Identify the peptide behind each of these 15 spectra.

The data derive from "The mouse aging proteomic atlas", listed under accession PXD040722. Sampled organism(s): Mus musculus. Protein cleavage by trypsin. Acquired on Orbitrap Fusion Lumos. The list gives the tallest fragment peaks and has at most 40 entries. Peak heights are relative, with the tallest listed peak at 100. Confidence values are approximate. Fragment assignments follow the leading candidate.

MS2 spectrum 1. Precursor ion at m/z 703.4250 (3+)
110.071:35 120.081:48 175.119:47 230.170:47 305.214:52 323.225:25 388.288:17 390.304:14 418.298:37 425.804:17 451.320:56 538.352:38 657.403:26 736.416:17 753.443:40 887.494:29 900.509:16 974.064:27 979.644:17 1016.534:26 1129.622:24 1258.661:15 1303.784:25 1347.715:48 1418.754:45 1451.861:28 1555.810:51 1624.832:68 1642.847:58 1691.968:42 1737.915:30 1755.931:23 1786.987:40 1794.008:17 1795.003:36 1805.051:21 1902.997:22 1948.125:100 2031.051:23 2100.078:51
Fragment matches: 175.12 -> y1, 305.21 -> tag ion, 390.30 -> a1, 418.30 -> b1, 425.80 -> b2^2, 538.35 -> b4-17^2, 657.40 -> y5, 887.49 -> y7, 979.64 -> b3, 1016.53 -> y8, 1129.62 -> y9, 1258.66 -> y10, 1451.86 -> b7
Possible identities: {"[TMTpro]-IK[TMTpro]ELETEIQQLR": 0.99}
Modified residues: a TMTpro tag on the N-terminus and a TMTpro tag on K2 | Molecular formula: C81[13C]14H164N20[15N]4O28 | Precursor mass error: +1.6 ppm | Bonds covered: 7 of 11 | Precursor neutral mass: 2107.253 Da

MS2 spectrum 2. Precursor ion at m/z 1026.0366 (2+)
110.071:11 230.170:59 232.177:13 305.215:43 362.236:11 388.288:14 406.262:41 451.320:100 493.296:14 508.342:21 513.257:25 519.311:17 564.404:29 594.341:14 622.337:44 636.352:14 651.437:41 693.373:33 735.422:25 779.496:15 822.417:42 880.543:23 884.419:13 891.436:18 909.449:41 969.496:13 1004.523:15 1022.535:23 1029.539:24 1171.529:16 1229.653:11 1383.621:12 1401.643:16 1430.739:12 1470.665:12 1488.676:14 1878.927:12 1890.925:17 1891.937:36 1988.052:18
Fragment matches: 305.22 -> tag ion, 406.26 -> b1, 451.32 -> y1, 493.30 -> b2, 564.40 -> y2, 594.34 -> a3, 622.34 -> b3, 651.44 -> y3, 693.37 -> b4, 779.50 -> y4, 822.42 -> b5, 880.54 -> y5, 891.44 -> b6-18, 909.45 -> b6, 1004.52 -> b7-18, 1022.54 -> b7, 1029.54 -> y6, 1171.53 -> b8, 1229.65 -> y8, 1383.62 -> b10-17
Possible identities: {"[+304.2071]-TSEAESLC[+45.9877]TQSLK[+304.2071]": 0.90}
Precursor neutral mass: 2050.059 Da

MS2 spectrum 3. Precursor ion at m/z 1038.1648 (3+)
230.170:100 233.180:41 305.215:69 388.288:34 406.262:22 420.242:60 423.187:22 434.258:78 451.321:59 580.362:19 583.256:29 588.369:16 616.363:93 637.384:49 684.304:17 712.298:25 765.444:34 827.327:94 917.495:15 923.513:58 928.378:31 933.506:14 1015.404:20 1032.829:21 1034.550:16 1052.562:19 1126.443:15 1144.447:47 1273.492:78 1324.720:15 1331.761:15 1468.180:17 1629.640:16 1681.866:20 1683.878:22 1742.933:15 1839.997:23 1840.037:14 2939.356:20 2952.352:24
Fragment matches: 305.22 -> tag ion, 406.26 -> a1, 434.26 -> b1, 451.32 -> y1, 580.36 -> y2, 583.26 -> b2, 637.38 -> y3, 684.30 -> a3, 712.30 -> b3, 765.44 -> y4, 827.33 -> b4, 917.50 -> internal PEEK[+304.2071]E, 923.51 -> y6, 928.38 -> b5, 1015.40 -> b6, 1034.55 -> y7-18, 1052.56 -> y7, 1126.44 -> b7-18, 1144.45 -> b7, 1273.49 -> b8, 1742.93 -> y10, 1840.00 -> y11
Possible identities: {"[+304.2071]-EC[+45.9877]EDTSEEPEEK[+304.2071]EGTQGEK[+304.2071]": 0.90}
Precursor neutral mass: 3111.473 Da

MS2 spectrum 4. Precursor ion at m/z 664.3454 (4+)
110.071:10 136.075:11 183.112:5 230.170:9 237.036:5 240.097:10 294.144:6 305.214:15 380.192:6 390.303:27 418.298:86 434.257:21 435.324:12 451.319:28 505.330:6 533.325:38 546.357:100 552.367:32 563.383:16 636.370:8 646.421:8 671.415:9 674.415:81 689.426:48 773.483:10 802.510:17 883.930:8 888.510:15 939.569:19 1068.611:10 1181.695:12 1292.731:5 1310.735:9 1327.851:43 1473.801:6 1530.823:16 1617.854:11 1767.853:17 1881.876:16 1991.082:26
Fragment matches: 110.07 -> H immonium, 136.08 -> Y immonium, 237.04 -> internal C[+45.9877]S, 305.21 -> tag ion, 380.19 -> internal LEH, 390.30 -> a1, 418.30 -> b1, 451.32 -> y1, 546.36 -> b2, 552.37 -> y2, 646.42 -> a3, 671.42 -> y3-18, 674.42 -> b3, 689.43 -> y3, 773.48 -> b4, 802.51 -> y4, 883.93 -> y12^2, 888.51 -> b5, 939.57 -> y5, 1068.61 -> y6, 1181.70 -> y7, 1292.73 -> y8-18, 1310.74 -> y8, 1473.80 -> y9, 1530.82 -> y10, 1617.85 -> y11, 1881.88 -> y13
Possible identities: {"[+304.2071]-IQQVDC[+45.9877]SGYELEHLHTK[+304.2071]": 0.90}
Precursor neutral mass: 2653.352 Da

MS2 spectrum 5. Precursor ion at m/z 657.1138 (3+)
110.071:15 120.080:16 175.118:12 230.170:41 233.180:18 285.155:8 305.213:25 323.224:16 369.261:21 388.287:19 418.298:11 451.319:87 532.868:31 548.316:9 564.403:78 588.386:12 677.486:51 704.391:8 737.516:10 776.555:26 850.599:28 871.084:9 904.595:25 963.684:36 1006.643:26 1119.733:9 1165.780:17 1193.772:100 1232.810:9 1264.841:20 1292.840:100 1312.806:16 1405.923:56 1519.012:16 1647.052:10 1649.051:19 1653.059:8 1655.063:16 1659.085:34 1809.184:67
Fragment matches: 305.21 -> tag ion, 369.26 -> b1^2, 451.32 -> y1, 532.87 -> b4^2, 564.40 -> y2, 588.39 -> b5-18^2, 677.49 -> y3, 737.52 -> b1, 776.56 -> y4, 850.60 -> b2, 963.68 -> b3, 1006.64 -> y6, 1119.73 -> y7, 1165.78 -> a5, 1193.77 -> b5, 1232.81 -> y8, 1264.84 -> a6, 1292.84 -> b6, 1405.92 -> b7, 1519.01 -> b8
Possible identities: {"[TMTpro]-K[TMTpro]LLTEVILK[TMTpro]": 0.99}
Modified residues: a TMTpro tag on the N-terminus, a TMTpro tag on K1 and a TMTpro tag on K9 | Molecular formula: C74[13C]21H168N14[15N]6O22 | Precursor mass error: +1.4 ppm | Bonds covered: 8 of 8 | Precursor neutral mass: 1968.320 Da

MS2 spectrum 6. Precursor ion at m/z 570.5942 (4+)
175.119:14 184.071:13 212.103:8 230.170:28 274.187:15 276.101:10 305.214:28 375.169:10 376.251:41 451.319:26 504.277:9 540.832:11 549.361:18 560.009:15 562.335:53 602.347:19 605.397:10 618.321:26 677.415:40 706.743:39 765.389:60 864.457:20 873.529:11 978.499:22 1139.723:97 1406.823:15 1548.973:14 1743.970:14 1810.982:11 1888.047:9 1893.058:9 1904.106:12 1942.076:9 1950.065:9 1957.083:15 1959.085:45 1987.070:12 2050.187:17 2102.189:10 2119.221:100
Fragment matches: 305.21 -> tag ion, 376.25 -> b1, 451.32 -> y1, 560.01 -> y9^3, 602.35 -> b3, 677.42 -> y3, 873.53 -> y5, 1406.82 -> b7, 1548.97 -> y8, 1904.11 -> y11
Possible identities: {"[TMTpro]-APEESK[TMTpro]RPVPEK[TMTpro]": 0.99}
Modified residues: a TMTpro tag on the N-terminus, a TMTpro tag on K6 and a TMTpro tag on K12 | Molecular formula: C83[13C]21H174N20[15N]6O29 | Precursor mass error: +0.5 ppm | Bonds covered: 6 of 11 | Precursor neutral mass: 2278.348 Da

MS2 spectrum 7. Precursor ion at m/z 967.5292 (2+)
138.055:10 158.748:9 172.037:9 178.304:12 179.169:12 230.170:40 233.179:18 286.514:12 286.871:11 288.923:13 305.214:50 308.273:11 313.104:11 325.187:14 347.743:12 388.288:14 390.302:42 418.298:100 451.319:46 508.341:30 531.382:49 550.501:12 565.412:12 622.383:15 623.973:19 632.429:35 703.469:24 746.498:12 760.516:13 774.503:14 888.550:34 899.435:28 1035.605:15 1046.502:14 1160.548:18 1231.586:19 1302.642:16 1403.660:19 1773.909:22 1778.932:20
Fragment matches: 305.21 -> tag ion, 390.30 -> a1, 418.30 -> b1, 451.32 -> y1, 508.34 -> y2, 531.38 -> b2, 622.38 -> y3, 632.43 -> b3, 703.47 -> b4, 774.50 -> b5, 888.55 -> b6, 899.44 -> y5, 1035.61 -> b7, 1046.50 -> y6, 1160.55 -> y7, 1231.59 -> y8, 1403.66 -> y10
Possible identities: {"[+304.2071]-LITAANFC[+45.9877]QNGK[+304.2071]": 0.90}
Precursor neutral mass: 1933.044 Da

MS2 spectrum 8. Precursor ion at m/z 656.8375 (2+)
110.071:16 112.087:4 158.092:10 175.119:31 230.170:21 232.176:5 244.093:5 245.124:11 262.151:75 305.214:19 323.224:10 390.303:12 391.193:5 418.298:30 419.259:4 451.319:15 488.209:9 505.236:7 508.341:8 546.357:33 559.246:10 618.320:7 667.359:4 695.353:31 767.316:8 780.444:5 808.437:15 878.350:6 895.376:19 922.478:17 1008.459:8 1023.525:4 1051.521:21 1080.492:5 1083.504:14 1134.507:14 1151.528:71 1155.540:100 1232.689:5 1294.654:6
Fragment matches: 112.09 -> R-17 immonium, 158.09 -> y1-17, 175.12 -> y1, 244.09 -> internal NE, 245.12 -> y2-17, 262.15 -> y2, 305.21 -> tag ion, 390.30 -> a1, 391.19 -> y3, 418.30 -> b1, 488.21 -> y4-17, 505.24 -> y4, 546.36 -> b2, 618.32 -> y5, 667.36 -> a3, 695.35 -> b3, 767.32 -> y6, 780.44 -> a4, 808.44 -> b4, 878.35 -> y7-17, 895.38 -> y7, 922.48 -> b5, 1023.53 -> a6, 1051.52 -> b6
Possible identities: {"[+304.2071]-LQC[+45.9877]LNESR": 0.90}
Precursor neutral mass: 1311.660 Da

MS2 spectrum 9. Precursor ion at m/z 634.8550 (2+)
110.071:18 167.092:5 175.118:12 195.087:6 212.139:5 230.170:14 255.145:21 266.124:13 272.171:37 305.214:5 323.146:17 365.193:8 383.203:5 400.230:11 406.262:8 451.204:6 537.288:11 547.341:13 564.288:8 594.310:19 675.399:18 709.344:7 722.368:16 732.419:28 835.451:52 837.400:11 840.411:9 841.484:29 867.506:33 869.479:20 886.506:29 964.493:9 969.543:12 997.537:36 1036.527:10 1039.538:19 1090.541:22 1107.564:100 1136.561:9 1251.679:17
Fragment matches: 110.07 -> H immonium, 167.09 -> internal GH-28, 175.12 -> y1, 195.09 -> internal GH, 255.15 -> y2-17, 266.12 -> internal HQ, 272.17 -> y2, 305.21 -> tag ion, 323.15 -> internal QGH, 383.20 -> y3-17, 400.23 -> y3, 406.26 -> a1, 451.20 -> internal QGHQ, 537.29 -> y4, 547.34 -> b2, 594.31 -> y5, 675.40 -> b3, 722.37 -> y6, 732.42 -> b4, 835.45 -> y7, 841.48 -> a5, 869.48 -> b5, 969.54 -> a6, 997.54 -> b6
Possible identities: {"[TMTpro]-EIQGHQPR": 0.99}
Modified residues: a TMTpro tag on the N-terminus | Molecular formula: C48[13C]7H90N16[15N]2O16 | Precursor mass error: -0.3 ppm | Bonds covered: 7 of 7 | Precursor neutral mass: 1267.695 Da

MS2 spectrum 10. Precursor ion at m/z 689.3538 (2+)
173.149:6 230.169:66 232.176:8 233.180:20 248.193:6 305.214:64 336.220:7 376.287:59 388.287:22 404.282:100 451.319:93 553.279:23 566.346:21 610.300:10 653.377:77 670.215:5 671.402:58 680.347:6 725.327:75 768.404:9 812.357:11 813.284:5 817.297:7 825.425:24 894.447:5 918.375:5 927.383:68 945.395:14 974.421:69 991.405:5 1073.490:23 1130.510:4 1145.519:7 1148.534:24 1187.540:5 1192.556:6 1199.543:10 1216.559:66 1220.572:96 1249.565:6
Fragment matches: 305.21 -> tag ion, 376.29 -> a1, 404.28 -> b1, 451.32 -> y1, 553.28 -> b2, 566.35 -> y2, 610.30 -> b3, 653.38 -> y3, 680.35 -> precursor-18^2, 725.33 -> b4, 768.40 -> y4, 812.36 -> b5, 825.43 -> y5, 927.38 -> b6, 974.42 -> y6
Possible identities: {"[+304.2071]-VC[+45.9877]GDSDK[+304.2071]": 0.90}
Precursor neutral mass: 1376.693 Da

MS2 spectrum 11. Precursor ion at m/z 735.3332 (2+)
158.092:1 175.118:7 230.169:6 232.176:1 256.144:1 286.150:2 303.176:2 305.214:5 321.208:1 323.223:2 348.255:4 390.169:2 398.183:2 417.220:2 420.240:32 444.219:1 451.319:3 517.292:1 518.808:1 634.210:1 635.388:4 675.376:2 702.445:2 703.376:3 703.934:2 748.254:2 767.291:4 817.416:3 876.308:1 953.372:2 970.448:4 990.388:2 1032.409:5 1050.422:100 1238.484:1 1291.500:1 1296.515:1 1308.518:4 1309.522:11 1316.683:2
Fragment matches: 158.09 -> y1-17, 175.12 -> y1, 286.15 -> y2-17, 303.18 -> y2, 305.21 -> tag ion, 398.18 -> internal PWGG, 417.22 -> y3, 420.24 -> b1, 517.29 -> b2, 634.21 -> internal PWGGC[+45.9877]S, 675.38 -> a3, 703.38 -> b3, 767.29 -> y7, 817.42 -> b5, 953.37 -> y8, 1032.41 -> y9-18, 1050.42 -> y9
Possible identities: {"[+304.2071]-DPWGGC[+45.9877]SNQR": 0.90}
Precursor neutral mass: 1468.652 Da

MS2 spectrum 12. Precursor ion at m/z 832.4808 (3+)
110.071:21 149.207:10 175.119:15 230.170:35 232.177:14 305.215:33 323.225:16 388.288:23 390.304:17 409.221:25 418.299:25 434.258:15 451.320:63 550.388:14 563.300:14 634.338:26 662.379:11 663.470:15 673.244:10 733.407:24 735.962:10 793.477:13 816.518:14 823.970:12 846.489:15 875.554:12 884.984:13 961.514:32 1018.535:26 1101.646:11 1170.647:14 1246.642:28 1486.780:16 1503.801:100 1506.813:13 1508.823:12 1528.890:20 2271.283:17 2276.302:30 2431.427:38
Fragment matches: 305.22 -> tag ion, 434.26 -> b1, 451.32 -> y1, 550.39 -> y2, 563.30 -> b2, 634.34 -> b3, 663.47 -> y3, 733.41 -> b4, 846.49 -> b5, 875.55 -> y5-64, 961.51 -> b6
Possible identities: {"[TMTpro]-EEAVIDK[TMTpro]YM[Oxidation]ELVK[TMTpro]": 0.99}
Modified residues: a TMTpro tag on the N-terminus, a TMTpro tag on K7, oxidation on M9 and a TMTpro tag on K13 | Molecular formula: C94[13C]21H190N18[15N]6O33S | Precursor mass error: +1.2 ppm | Bonds covered: 9 of 12 | Precursor neutral mass: 2494.421 Da

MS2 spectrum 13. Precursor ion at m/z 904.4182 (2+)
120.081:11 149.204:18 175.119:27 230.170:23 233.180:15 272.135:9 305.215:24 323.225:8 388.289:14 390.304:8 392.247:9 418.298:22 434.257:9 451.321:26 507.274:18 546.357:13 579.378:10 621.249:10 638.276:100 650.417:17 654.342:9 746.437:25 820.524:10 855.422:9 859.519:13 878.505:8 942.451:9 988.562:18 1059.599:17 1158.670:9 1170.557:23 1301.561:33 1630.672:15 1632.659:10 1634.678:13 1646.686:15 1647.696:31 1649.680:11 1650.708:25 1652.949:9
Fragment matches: 120.08 -> F immonium, 175.12 -> y1, 272.14 -> y2-17, 305.22 -> tag ion, 392.25 -> b1, 507.27 -> b2, 621.25 -> y5-17, 638.28 -> y5, 654.34 -> b3, 855.42 -> b5, 942.45 -> b6, 1170.56 -> b8, 1301.56 -> y11
Possible identities: {"[+304.2071]-SDFSNSLDSLC[+45.9877]NR": 0.90}
Precursor neutral mass: 1806.822 Da

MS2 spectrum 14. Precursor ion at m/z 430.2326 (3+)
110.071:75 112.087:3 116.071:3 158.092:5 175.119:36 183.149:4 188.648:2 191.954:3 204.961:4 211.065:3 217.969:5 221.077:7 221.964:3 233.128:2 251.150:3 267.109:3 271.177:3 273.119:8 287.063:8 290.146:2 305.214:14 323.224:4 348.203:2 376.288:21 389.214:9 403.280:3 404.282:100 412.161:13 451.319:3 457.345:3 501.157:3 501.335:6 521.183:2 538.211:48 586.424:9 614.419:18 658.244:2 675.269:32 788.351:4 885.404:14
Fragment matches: 110.07 -> H immonium, 112.09 -> R-17 immonium, 158.09 -> y1-17, 175.12 -> y1, 251.15 -> internal LH, 273.12 -> y2-17, 287.06 -> internal HC[+45.9877], 290.15 -> y2, 305.21 -> tag ion, 348.20 -> internal PLH, 376.29 -> a1, 389.21 -> y3, 404.28 -> b1, 501.16 -> internal HC[+45.9877]VD, 501.34 -> b2, 521.18 -> y4-17, 538.21 -> y4, 586.42 -> a3, 614.42 -> b3, 658.24 -> y5-17, 675.27 -> y5, 788.35 -> y6, 885.40 -> y7
Possible identities: {"[+304.2071]-VPLHC[+45.9877]VDR": 0.90}
Precursor neutral mass: 1287.676 Da

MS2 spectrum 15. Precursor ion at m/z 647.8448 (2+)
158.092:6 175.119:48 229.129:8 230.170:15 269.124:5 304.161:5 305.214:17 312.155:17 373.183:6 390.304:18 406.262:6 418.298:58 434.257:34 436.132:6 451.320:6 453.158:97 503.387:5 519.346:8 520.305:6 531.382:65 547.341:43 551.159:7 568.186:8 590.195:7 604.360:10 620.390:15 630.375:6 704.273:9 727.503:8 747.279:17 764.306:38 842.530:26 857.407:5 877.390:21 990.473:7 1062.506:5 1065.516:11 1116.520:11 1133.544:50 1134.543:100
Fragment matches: 158.09 -> y1-17, 175.12 -> y1, 304.16 -> y2, 305.21 -> tag ion, 312.16 -> internal PVD, 390.30 -> a1, 418.30 -> b1, 436.13 -> y3-17, 453.16 -> y3, 503.39 -> a2, 531.38 -> b2, 551.16 -> y4-17, 568.19 -> y4, 590.20 -> internal PVDC[+45.9877]E, 727.50 -> b4, 747.28 -> y6-17, 764.31 -> y6, 842.53 -> b5, 877.39 -> y7
Possible identities: {"[+304.2071]-LLPVDC[+45.9877]ER": 0.90}
Precursor neutral mass: 1293.675 Da